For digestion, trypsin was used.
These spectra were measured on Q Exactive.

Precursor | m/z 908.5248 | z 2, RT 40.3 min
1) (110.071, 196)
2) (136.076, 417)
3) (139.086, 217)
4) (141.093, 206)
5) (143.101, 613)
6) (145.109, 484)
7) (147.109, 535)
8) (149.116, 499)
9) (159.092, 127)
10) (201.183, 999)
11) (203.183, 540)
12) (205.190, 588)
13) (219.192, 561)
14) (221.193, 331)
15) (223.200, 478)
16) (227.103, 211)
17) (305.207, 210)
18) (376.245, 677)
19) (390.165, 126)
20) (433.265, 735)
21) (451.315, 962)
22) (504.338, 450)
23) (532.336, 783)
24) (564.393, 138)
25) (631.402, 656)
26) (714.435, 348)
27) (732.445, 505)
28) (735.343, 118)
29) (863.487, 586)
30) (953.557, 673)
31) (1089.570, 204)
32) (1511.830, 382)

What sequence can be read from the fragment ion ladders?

Given a precursor m/z of 908.5248 and a charge of 2+, the neutral mass equals 1815.035 Da.

y fragments, read from the C-terminus, starting with one water and one proton (19.018):
y1 451.315: +432.297 = K(+304.21)
y2 564.393: +113.078 = L/I
y ion 953.557: +389.164 = a gap that this step does not resolve
The gap from the last y ion to the whole peptide (MH+) is 862.49, which corresponds to a gap that this step does not resolve

The b series goes from the N-terminus, and its starting value is a proton (1.007):
b1 376.245: +375.238 = A with the terminal +304.21
b2 433.265: +57.020 = G
b3 532.336: +99.071 = V
b4 631.402: +99.066 = V
b5 732.445: +101.043 = T
b6 863.487: +131.042 = M
b8 1089.570: +226.083 = possibly E + P
Delta mass, final b ion to full peptide (MH+ minus water): 708.46 = a gap that this step does not resolve

The complement of y 564.393 lies 163.09 from b 1089.570: Y

So far the sequence reads (itraq8)-AGVVTM<226.083>YLK(itraq8), with masses in place of the unread parts. Each L may be isoleucine.

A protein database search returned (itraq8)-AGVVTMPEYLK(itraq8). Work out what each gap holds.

- PE: calculated 226.095, observed 226.083
Whole peptide: calculated 1815.043 Da, measured 1815.035.

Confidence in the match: 0.99
Identified fragments:
451.32: y1+
532.34: b3+
433.27: b2+
376.25: b1+
953.56: y5+
631.40: b4+
863.49: b6+
732.45: b5+
504.34: a3+
136.08: imm Y
714.44: b5-H2O+
305.21: cleaved tag
1089.57: b8+
564.39: y2+
390.17: internal PEY